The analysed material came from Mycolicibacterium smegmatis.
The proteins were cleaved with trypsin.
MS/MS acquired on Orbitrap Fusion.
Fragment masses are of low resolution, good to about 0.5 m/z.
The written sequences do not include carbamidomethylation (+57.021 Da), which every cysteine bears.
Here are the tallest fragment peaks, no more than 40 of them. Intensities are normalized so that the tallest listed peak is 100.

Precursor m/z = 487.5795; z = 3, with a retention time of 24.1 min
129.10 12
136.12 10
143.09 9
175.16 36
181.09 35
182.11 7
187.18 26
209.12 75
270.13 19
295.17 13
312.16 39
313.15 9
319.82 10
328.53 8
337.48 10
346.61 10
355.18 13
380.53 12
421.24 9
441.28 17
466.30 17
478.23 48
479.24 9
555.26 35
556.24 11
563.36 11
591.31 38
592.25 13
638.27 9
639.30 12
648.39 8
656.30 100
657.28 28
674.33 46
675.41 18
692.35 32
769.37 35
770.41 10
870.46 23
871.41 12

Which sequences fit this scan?
* HAPDGLTITNEHR | confident, 99%

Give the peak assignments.
175.16 [y1], 181.09 [a2], 209.12 [b2], 295.17 [y2-NH3], 312.16 [y2], 346.61 [b7^2], 421.24 [b4], 441.28 [y3], 478.23 [b5], 479.24 [b5 isotope], 555.26 [y4], 556.24 [y4 isotope], 591.31 [b6], 592.25 [b6 isotope], 638.27 [y5-H2O], 639.30 [y5-NH3], 656.30 [y5], 657.28 [y5 isotope], 674.33 [b7-H2O], 675.41 [b7-H2O isotope], 692.35 [b7], 769.37 [y6], 770.41 [y6 isotope], 870.46 [y7], 871.41 [y7 isotope]

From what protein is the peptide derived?
Aminomethyltransferase (gcvT, I7GD70), residues 130 to 142.